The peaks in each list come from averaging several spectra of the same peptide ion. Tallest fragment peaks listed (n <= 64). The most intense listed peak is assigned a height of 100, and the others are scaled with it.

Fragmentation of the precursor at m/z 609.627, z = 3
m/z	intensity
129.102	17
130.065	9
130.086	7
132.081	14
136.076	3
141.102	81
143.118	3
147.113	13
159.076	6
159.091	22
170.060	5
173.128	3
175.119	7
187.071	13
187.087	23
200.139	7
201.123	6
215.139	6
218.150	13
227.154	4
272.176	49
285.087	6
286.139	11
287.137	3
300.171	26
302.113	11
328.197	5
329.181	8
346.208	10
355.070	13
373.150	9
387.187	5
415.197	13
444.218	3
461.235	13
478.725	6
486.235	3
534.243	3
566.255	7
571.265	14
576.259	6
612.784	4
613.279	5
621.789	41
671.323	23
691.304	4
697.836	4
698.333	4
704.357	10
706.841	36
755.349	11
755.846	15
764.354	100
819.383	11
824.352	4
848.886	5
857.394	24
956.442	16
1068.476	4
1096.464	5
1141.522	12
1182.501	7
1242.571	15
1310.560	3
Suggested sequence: LWDAVTGQHDKDDQAK [near certain]
Elemental formula: C78H119N23O28
Share of listed intensity explained: 75%
Backbone bonds with an ion: 14 of 15
Explained peaks:
129.102	17	y1-H2O
130.065	9	unknown
130.086	7	y1-NH3
132.081	14	unknown
136.076	3	unknown
141.102	81	unknown
143.118	3	unknown
147.113	13	y1
159.076	6	internal-TG
159.091	22	W immonium
170.060	5	unknown
173.128	3	unknown
175.119	7	unknown
187.071	13	internal-DA
187.087	23	unknown
200.139	7	y2-H2O
201.123	6	y2-NH3
215.139	6	unknown
218.150	13	y2
227.154	4	unknown
272.176	49	a2
285.087	6	unknown
286.139	11	internal-DAV
287.137	3	internal-TGQ
300.171	26	b2
302.113	11	internal-WD
328.197	5	y3-H2O
329.181	8	y3-NH3
346.208	10	y3
355.070	13	unknown
373.150	9	internal-WDA
387.187	5	internal-DAVT
415.197	13	b3
444.218	3	unknown
461.235	13	y4
478.725	6	y8++
486.235	3	b4
534.243	3	y9-NH3++
566.255	7	unknown
571.265	14	y10++
576.259	6	y5
612.784	4	y11-H2O++
613.279	5	y11-NH3++
621.789	41	y11++
671.323	23	y12++
691.304	4	unknown
697.836	4	y13-H2O++
698.333	4	y13-NH3++
704.357	10	y6
706.841	36	y13++
755.349	11	y14-H2O++
755.846	15	y14-NH3++
764.354	100	y14++
819.383	11	y7
824.352	4	unknown
848.886	5	y15-NH3++
857.394	24	y15++
956.442	16	y8
1068.476	4	unknown
1096.464	5	unknown
1141.522	12	y10
1182.501	7	unknown
1242.571	15	y11
1310.560	3	unknown

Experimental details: Source species: Escherichia coli. Peptide fragmentation: HCD.